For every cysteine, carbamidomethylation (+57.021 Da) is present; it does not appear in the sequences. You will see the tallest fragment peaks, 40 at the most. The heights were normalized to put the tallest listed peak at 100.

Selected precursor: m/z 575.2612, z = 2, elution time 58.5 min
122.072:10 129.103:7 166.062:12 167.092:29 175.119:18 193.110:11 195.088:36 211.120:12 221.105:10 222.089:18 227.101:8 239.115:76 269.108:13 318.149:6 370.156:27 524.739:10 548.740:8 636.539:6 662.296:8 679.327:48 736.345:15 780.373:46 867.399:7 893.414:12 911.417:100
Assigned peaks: [(175.12, "y1"), (679.33, "y5"), (780.37, "y6"), (911.42, "y7"), (524.74, "y8 2+"), (239.12, "b2"), (370.16, "b3"), (662.30, "y5-NH3"), (221.11, "b2-H2O"), (227.10, "b4-H2O 2+"), (211.12, "a2"), (269.11, "internal HM")]
Best hit: THMTPEMFR (99%)
Monoisotopic mass: 1148.5107 Da
Mass error: -2.5 ppm
Share of listed intensity explained: 68%
Cleavages seen: 5 of 8
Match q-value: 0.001
From protein: ATP-dependent RNA helicase A (DHX9, Q08211)
Organism: Homo sapiens

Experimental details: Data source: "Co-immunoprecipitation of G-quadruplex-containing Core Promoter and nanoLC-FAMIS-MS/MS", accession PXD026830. Taxonomy: Homo sapiens. Conditions of this sample: strain: HEK293T; material: nuclear extract; extract: pull-down with biotinylated G4-containing core promoter DNA; treatment: vehicle (DMSO). Enzyme: trypsin. How were the spectra acquired? On Orbitrap Exploris 480, using HCD.